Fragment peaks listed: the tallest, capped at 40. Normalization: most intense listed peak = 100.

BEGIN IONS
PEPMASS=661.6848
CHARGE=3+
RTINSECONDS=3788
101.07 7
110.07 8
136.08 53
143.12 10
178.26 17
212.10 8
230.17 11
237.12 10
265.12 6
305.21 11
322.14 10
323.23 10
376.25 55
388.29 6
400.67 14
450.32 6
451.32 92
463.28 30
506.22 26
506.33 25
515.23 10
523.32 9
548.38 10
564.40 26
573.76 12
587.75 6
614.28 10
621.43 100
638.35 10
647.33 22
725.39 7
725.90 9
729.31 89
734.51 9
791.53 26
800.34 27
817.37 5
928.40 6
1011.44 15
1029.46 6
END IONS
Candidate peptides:
1. [+304.2071]-ASC[+47.9847]DAQTYGIGLK[+304.2071]	90%
PTMs: a TMTpro tag on the N-terminus, trioxidation on C3 and a TMTpro tag on K13; Molecular formula: C72[13C]14H141N17[15N]4O29S; Theoretical neutral mass: 1982.0276 Da; Intensity explained: 71%; Taxon: Mus musculus; Neutral mass: 1982.033 Da; Stretches of unproven order: none
Ion assignments:
101.07 imm(Q)
136.08 imm(Y)
237.12 internal TY-CO
265.12 internal TY
305.21 cleaved tag
322.14 internal TYG
376.25 b1
451.32 y1
463.28 b2
564.40 y2
614.28 b3
621.43 y3
729.31 b4
734.51 y4
791.53 y5
800.34 b5
928.40 b6
1011.44 b7-H2O
1029.46 b7

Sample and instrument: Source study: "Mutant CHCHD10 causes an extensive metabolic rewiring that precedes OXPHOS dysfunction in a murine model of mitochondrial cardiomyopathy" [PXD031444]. The material is from Mus musculus. Sample details: material: heart. Enzyme used for proteolysis: trypsin. These are HCD spectra acquired on Orbitrap Fusion Lumos.